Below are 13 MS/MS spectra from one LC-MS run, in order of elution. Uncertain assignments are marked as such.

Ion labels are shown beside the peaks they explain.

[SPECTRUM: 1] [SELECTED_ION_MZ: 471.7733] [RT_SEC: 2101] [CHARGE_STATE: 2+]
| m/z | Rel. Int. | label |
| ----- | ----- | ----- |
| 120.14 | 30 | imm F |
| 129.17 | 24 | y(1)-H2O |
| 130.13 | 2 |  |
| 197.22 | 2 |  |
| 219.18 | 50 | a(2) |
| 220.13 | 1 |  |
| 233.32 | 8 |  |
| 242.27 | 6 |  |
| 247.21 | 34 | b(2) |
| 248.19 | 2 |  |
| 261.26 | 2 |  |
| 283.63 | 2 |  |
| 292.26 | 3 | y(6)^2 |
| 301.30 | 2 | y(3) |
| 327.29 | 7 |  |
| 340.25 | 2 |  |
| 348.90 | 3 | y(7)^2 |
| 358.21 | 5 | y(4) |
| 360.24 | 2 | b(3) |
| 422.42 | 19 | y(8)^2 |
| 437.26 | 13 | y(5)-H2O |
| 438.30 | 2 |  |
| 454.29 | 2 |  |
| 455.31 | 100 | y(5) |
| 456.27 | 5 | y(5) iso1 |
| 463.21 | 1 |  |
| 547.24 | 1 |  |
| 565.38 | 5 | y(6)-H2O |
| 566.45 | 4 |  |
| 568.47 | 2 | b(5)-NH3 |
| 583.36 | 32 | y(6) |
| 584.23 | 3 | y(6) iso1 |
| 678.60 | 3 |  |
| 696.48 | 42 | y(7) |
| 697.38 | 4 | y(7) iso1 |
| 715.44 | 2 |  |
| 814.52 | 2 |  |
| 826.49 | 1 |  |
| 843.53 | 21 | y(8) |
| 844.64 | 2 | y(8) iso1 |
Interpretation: VFIKPGN[-17.0265]GK - 70%; or another sequence or form - 30%

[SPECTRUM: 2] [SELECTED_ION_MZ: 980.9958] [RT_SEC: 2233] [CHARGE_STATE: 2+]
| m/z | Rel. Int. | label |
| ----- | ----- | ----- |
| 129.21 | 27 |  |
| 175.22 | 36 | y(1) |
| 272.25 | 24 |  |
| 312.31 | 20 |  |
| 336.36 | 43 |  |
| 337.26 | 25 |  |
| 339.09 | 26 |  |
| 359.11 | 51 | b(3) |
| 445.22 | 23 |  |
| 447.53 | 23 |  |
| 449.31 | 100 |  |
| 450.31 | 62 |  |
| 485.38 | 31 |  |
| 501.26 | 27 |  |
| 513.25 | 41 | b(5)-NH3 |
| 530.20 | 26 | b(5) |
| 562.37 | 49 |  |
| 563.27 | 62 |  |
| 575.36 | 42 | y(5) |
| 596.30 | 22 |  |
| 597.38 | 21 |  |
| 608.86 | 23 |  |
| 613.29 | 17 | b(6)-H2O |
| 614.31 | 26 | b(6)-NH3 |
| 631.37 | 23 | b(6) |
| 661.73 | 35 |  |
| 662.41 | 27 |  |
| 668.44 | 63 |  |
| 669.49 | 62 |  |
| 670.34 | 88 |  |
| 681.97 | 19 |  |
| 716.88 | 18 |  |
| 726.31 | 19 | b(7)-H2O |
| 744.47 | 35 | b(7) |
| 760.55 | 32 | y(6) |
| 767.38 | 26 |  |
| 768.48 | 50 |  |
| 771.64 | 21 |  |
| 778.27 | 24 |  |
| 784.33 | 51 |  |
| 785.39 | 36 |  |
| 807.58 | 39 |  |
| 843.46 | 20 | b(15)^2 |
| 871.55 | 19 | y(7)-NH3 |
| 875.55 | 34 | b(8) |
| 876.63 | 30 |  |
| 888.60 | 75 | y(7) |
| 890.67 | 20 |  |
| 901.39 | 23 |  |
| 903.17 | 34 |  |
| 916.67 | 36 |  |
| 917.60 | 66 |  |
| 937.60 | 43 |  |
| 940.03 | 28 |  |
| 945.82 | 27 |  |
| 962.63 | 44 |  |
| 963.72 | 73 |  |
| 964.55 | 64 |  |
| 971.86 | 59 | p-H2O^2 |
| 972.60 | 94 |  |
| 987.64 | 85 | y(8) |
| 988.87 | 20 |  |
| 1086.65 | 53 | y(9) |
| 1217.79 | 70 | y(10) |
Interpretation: KDDGNTIMVVQK[+57.0215]QGNTR - 90%

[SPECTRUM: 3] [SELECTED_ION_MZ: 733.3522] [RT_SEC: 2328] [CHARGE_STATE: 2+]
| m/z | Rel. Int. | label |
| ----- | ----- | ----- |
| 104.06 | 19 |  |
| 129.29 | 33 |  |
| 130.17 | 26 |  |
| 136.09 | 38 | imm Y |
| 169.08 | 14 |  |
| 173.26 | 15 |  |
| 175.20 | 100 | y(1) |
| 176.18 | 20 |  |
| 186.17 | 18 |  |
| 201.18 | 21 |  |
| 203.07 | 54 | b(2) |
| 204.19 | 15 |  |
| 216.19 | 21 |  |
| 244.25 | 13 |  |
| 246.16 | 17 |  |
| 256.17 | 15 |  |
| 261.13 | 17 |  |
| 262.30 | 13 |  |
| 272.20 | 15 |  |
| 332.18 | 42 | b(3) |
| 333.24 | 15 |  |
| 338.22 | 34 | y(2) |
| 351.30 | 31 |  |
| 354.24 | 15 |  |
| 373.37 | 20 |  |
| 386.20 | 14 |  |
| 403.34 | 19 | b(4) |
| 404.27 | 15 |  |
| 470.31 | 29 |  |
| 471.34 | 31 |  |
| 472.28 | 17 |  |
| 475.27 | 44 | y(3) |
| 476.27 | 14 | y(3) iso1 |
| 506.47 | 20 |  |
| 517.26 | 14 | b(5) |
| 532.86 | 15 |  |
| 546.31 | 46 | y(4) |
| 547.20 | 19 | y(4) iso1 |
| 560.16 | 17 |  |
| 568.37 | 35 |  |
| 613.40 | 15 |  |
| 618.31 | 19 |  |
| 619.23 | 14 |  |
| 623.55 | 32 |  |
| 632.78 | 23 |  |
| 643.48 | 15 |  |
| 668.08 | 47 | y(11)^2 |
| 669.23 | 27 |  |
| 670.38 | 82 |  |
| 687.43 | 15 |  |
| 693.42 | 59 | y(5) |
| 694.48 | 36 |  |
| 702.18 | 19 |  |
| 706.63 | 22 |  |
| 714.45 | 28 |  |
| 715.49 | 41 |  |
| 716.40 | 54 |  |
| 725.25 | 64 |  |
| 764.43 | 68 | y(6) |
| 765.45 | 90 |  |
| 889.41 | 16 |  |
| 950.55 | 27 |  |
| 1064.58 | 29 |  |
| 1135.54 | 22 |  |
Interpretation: MAEANK[+57.0215]AFAHYR - 90%

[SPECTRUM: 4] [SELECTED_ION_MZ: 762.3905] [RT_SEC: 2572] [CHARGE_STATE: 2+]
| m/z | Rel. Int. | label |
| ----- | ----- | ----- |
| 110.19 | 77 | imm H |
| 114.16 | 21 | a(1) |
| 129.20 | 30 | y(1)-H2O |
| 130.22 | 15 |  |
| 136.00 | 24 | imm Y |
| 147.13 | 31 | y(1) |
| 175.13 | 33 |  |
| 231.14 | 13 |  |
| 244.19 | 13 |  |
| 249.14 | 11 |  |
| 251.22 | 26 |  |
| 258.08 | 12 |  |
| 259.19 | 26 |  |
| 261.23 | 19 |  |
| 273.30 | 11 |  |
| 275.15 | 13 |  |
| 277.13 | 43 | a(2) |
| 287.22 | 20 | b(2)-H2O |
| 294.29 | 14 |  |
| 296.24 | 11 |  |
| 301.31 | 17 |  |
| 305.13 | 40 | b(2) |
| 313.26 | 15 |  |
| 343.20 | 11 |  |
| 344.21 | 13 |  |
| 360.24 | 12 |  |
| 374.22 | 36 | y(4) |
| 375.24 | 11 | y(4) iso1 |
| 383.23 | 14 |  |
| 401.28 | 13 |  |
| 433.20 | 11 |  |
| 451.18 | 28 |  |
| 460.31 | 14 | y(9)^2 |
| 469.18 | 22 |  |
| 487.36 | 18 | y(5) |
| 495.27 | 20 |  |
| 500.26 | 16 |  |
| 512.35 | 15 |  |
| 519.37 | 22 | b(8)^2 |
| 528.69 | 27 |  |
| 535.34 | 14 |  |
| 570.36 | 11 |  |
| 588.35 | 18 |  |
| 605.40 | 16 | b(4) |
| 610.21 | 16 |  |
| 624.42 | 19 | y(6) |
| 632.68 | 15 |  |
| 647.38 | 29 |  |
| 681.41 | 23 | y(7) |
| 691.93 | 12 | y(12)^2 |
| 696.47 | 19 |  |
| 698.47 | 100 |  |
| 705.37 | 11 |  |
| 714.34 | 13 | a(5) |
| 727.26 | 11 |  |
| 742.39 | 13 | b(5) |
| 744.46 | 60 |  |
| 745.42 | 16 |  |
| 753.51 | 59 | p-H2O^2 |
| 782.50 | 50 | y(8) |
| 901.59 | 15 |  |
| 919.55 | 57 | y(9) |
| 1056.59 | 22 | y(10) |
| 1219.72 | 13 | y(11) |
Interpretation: [+42.0106]-VYYHHTGHIGGIK - 80%; or another sequence or form - 20%

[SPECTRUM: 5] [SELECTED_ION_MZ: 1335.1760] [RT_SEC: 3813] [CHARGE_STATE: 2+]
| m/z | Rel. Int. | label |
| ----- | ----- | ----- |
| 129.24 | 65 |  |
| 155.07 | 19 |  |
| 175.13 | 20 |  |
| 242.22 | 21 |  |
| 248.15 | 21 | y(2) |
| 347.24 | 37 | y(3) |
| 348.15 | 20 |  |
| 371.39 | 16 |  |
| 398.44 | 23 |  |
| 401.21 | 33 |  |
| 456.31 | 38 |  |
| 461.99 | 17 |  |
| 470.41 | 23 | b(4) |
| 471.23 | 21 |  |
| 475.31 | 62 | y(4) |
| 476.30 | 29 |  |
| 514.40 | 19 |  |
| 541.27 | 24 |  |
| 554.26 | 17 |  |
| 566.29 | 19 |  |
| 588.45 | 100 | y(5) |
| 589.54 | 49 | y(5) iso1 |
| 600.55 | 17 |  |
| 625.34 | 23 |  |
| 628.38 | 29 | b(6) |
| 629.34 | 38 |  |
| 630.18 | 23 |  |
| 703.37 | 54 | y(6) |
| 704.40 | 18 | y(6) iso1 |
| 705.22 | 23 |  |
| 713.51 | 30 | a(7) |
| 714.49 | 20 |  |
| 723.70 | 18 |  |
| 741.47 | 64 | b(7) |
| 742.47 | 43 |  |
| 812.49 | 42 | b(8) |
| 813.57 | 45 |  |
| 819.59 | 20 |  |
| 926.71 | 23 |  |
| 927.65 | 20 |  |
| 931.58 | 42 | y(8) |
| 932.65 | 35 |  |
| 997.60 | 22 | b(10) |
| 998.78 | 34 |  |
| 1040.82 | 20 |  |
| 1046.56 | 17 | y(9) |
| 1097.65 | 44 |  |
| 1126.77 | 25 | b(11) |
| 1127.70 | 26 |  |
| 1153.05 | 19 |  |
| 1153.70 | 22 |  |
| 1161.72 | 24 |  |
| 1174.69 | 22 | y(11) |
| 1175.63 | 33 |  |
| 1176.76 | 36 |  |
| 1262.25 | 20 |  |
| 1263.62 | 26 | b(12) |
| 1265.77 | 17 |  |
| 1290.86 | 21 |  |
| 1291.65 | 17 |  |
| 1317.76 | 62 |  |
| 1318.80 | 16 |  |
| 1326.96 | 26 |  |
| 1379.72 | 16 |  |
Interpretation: KVLESAIANAEHNDGADIDDLQVTK isolated at M+3 - 90%; or KVLESAIANAEHNDGADIDDLKVTK isolated at M+3 - 5%

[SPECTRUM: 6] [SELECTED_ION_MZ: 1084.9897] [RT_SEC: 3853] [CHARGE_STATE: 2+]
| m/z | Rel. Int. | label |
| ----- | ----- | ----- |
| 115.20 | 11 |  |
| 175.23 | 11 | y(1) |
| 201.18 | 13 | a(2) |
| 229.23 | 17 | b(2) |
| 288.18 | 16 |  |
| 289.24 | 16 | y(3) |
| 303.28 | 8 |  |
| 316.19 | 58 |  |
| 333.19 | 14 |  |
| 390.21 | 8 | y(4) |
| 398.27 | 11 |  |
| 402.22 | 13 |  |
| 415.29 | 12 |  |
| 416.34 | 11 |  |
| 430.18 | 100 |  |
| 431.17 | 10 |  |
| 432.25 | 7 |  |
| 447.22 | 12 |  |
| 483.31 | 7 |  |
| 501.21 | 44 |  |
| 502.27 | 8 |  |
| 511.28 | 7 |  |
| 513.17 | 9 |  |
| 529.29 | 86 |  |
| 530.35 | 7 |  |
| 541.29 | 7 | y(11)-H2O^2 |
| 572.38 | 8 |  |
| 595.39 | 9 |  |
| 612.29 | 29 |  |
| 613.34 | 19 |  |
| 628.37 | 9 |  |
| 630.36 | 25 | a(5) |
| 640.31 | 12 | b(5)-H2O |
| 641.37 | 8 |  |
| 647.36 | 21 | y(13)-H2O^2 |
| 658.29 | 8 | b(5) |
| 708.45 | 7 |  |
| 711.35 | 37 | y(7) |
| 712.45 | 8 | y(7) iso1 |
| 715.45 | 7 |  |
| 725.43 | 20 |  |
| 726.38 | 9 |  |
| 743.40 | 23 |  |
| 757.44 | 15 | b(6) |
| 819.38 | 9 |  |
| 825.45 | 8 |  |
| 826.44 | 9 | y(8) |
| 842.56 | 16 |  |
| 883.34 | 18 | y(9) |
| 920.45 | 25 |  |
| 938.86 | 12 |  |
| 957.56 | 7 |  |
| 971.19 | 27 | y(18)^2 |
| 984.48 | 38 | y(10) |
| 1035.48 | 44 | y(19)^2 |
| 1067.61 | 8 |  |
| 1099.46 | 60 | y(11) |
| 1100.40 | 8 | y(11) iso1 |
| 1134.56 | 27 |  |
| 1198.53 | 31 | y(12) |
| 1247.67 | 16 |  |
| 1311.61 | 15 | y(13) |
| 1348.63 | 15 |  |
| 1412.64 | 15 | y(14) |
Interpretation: VEPW[+31.9898]NVTLVDTGDSSM[+15.9949]TGGR - 85%; or another sequence or form - 15%

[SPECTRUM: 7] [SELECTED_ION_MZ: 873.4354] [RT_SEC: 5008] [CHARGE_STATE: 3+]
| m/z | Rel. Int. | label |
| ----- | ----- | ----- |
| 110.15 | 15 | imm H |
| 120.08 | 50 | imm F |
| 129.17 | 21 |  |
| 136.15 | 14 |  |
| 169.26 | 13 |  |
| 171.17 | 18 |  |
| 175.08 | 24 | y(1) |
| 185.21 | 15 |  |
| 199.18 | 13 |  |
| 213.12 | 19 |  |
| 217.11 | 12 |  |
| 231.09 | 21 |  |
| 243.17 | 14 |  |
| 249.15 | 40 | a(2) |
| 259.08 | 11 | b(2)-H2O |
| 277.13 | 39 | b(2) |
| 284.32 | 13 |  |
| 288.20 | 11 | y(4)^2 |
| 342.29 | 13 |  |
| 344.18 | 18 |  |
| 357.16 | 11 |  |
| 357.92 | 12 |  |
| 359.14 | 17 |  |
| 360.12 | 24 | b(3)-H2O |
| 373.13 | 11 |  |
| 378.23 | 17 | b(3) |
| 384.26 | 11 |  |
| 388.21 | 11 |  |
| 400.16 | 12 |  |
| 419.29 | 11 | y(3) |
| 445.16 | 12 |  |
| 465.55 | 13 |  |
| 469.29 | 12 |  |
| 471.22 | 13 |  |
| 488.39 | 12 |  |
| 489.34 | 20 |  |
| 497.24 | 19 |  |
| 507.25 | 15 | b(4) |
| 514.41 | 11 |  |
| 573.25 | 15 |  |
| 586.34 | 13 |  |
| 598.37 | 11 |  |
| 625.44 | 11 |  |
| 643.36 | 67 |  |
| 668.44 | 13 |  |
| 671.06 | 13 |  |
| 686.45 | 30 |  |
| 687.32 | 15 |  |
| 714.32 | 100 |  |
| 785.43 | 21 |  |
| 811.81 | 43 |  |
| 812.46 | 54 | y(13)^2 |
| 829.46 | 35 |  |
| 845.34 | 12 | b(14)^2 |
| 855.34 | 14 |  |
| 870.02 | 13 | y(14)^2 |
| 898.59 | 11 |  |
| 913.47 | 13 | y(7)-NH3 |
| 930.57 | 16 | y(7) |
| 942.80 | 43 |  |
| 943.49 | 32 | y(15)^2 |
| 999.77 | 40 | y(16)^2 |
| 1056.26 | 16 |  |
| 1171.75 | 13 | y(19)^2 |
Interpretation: FETEIIFDHINN[+0.9840]VDLQNRPFR - 65%; or FETEIIFDHIN[+0.9840]NVDLQNRPFR - 25%

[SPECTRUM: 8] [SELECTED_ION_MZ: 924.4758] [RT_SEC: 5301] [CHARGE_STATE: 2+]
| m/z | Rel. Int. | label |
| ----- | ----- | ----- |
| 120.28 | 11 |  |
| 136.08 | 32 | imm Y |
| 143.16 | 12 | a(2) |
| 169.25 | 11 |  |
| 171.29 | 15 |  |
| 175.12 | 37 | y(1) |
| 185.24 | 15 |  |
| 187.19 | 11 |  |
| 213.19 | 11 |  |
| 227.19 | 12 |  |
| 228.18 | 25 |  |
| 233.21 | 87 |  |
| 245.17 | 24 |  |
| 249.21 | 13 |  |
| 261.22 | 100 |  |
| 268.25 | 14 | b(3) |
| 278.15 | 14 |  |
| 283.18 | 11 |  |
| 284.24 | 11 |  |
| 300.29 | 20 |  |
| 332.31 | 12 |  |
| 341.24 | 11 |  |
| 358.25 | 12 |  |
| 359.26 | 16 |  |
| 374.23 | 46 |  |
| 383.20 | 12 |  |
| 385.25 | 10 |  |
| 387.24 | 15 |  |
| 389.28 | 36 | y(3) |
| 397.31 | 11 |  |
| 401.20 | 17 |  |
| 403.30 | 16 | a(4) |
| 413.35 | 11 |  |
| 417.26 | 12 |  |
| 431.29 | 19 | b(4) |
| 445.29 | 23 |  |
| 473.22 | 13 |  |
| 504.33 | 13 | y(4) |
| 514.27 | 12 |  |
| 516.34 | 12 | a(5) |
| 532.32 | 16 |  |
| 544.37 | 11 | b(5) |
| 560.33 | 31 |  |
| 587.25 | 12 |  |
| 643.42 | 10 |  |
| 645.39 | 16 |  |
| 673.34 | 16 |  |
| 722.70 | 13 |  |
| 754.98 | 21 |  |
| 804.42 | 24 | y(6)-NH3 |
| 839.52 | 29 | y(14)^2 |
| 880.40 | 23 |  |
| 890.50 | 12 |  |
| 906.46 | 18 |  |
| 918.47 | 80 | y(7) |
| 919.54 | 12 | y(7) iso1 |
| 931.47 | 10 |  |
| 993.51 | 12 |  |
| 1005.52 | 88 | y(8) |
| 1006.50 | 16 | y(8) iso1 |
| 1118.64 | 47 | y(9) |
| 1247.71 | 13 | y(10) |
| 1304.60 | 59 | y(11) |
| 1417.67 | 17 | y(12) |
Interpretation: VAPYLGELSPW[+31.9898]VDTLR - 85%; or another sequence or form - 15%

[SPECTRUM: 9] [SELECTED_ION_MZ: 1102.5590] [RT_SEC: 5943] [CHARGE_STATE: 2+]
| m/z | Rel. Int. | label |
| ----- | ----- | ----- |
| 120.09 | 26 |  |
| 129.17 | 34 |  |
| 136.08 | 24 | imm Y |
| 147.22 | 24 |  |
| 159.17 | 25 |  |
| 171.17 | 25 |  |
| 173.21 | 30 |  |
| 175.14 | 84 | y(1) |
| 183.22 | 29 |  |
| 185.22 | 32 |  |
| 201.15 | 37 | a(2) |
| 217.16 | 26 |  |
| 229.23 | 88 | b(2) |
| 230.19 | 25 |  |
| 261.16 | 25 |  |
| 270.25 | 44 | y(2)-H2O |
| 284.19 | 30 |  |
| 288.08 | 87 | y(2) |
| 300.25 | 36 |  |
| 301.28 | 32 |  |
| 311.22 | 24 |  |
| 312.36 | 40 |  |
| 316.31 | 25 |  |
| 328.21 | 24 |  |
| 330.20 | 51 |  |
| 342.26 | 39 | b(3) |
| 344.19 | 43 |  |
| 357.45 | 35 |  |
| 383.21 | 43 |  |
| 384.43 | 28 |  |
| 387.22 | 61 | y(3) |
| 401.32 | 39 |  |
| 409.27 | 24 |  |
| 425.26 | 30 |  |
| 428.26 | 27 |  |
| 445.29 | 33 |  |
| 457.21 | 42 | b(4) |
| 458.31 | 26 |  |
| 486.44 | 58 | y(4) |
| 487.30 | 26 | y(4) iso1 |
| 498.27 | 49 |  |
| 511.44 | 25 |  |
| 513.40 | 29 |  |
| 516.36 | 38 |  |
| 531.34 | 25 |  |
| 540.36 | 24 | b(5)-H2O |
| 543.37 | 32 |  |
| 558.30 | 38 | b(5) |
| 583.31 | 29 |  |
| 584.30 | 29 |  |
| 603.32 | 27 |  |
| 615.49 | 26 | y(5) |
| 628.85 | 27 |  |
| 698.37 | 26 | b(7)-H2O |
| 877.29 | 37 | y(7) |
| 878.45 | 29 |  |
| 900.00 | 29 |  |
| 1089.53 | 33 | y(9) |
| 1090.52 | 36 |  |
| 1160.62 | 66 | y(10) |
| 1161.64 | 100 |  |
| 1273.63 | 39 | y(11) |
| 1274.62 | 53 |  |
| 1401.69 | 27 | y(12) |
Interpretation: LDLDTASSQLADD[-18.0106]VYEVVLR - 45%; or LDLDTASSQLAD[-18.0106]DVYEVVLR - 45%

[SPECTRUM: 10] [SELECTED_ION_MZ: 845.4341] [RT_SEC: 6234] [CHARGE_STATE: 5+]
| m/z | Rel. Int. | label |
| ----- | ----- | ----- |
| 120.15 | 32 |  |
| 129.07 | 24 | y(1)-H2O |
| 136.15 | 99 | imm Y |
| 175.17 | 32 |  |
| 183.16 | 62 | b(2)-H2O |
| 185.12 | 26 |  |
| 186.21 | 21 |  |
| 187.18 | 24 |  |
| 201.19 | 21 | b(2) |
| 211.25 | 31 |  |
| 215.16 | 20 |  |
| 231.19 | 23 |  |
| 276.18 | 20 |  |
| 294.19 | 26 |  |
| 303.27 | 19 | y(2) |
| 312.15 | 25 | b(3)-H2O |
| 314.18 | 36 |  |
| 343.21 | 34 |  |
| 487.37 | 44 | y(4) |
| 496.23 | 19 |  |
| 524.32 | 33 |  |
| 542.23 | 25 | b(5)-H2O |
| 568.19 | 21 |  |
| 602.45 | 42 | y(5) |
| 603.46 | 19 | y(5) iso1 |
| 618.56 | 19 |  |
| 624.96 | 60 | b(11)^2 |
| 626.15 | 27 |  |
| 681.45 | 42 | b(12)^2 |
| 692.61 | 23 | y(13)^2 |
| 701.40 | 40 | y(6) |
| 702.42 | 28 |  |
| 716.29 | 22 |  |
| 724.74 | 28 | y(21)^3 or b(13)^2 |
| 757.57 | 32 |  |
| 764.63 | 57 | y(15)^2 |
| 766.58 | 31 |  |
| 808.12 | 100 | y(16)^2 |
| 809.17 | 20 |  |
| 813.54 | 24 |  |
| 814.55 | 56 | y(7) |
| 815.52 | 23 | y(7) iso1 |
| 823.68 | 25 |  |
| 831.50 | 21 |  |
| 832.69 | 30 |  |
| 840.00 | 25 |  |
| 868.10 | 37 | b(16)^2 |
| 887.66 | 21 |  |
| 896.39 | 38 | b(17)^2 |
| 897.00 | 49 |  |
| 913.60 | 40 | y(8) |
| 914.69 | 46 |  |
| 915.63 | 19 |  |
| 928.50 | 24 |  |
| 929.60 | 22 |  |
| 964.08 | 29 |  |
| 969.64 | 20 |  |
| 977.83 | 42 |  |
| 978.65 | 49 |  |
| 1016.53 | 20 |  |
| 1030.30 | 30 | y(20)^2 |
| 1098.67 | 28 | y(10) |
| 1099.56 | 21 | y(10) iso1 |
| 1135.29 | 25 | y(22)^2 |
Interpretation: ISEETHHALTELSTNAGYPITETLSGSGDLGQVLVDAIK[+27.9949]K - 85%; or another sequence or form - 15%

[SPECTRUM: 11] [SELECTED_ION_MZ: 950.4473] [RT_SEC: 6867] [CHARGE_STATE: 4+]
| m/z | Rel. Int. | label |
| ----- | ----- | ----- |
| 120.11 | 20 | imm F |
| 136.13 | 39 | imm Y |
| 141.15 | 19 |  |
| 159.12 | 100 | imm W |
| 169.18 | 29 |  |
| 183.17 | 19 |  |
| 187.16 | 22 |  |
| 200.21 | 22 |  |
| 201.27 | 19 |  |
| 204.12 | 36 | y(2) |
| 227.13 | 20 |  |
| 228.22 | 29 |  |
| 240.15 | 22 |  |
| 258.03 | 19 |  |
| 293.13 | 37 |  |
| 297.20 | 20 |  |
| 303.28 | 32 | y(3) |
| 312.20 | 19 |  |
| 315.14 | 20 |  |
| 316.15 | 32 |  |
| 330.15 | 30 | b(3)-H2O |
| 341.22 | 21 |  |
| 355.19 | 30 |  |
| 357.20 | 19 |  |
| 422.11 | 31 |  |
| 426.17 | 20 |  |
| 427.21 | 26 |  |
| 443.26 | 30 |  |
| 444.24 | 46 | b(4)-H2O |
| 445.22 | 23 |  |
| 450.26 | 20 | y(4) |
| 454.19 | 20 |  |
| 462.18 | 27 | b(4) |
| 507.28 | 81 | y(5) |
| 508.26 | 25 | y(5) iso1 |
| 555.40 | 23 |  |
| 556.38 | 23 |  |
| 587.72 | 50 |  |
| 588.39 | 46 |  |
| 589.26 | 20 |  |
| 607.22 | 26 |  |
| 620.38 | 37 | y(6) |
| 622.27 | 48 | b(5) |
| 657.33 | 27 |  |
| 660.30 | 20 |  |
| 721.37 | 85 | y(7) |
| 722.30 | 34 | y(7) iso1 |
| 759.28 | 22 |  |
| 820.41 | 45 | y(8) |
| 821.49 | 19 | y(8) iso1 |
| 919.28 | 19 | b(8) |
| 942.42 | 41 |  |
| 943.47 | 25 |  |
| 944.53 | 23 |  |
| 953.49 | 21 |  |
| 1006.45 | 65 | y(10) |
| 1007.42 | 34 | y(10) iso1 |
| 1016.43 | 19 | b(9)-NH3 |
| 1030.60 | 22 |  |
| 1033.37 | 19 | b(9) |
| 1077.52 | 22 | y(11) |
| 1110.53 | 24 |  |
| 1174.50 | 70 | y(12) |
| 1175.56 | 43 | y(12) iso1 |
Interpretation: FSLNC[+57.0215]PEANLSEWEQVIYEEANPAGEVTIGM[+15.9949]VGK isolated at M+1 - 90%

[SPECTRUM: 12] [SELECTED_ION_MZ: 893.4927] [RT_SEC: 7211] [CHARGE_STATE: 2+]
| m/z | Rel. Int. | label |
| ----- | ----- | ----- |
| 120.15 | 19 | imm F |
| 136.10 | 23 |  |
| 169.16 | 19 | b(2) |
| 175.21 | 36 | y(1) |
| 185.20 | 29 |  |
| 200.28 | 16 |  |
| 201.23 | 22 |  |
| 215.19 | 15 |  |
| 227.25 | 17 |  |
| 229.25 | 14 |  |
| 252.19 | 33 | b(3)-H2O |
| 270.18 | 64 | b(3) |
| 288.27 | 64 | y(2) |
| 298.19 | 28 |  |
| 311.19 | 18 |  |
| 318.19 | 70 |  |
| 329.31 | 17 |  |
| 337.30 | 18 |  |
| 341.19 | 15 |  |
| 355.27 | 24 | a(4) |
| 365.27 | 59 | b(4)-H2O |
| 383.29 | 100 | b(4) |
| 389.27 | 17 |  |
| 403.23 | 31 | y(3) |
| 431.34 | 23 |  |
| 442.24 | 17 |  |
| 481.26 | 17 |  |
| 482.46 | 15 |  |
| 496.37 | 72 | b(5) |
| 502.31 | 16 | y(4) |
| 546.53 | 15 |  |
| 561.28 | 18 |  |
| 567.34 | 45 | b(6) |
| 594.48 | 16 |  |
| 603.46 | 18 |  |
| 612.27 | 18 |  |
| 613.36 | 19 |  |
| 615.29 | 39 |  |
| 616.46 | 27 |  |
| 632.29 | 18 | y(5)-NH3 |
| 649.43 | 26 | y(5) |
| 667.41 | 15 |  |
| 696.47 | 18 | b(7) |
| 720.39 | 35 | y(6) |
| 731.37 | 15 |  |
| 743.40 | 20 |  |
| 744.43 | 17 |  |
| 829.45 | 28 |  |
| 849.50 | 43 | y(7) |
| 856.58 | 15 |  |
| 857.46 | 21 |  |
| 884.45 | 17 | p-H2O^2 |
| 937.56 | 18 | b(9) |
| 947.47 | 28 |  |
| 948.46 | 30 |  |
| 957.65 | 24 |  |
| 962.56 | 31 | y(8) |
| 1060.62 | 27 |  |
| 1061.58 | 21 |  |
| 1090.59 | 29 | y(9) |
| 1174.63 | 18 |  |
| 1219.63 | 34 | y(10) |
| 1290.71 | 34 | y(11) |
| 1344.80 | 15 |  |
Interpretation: [+26.0157]-AATILAEQLEAFVDLR - 90%

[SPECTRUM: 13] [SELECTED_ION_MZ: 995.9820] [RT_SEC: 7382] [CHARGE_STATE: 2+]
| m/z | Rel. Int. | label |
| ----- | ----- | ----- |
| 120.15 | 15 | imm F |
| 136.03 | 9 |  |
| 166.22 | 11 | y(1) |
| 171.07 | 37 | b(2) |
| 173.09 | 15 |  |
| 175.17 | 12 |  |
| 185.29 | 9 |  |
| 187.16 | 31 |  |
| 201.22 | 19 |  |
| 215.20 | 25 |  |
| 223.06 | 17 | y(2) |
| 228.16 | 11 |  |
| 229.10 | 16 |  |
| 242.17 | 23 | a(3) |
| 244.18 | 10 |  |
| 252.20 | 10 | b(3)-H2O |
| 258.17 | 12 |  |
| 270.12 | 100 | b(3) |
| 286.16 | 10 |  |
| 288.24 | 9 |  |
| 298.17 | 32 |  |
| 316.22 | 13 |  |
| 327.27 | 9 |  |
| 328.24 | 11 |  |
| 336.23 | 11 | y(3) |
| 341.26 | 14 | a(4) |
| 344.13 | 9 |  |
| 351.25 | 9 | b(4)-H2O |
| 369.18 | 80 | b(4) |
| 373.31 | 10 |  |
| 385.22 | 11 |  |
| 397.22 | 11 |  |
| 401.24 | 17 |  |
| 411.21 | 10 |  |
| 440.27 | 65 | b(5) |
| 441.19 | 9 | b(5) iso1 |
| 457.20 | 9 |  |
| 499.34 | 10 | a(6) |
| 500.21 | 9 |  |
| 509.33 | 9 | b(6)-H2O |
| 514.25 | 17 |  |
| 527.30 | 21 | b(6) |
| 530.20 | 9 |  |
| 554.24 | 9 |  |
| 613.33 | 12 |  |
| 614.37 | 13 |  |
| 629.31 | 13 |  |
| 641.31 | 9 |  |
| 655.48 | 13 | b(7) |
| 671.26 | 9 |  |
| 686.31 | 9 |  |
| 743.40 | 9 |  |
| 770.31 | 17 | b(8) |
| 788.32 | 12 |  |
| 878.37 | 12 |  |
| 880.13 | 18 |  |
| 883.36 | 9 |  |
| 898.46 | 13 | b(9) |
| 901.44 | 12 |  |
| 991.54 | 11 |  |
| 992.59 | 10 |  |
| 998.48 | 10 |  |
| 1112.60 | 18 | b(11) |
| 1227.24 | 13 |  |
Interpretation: [+42.0106]-AGVVASQDQVDDLLDSLGF - 90%

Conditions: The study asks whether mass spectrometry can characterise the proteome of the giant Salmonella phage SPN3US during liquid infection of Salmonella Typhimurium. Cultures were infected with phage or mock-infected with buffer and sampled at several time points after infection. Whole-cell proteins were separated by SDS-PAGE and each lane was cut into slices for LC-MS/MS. Experimental condition: organism: Salmonella enterica serovar Typhimurium; material: cells; medium: M9CA medium with glucose. The proteins underwent trypsin digestion. MS used: Orbitrap Fusion Lumos. Fragment m/z values are accurate only to about 0.5.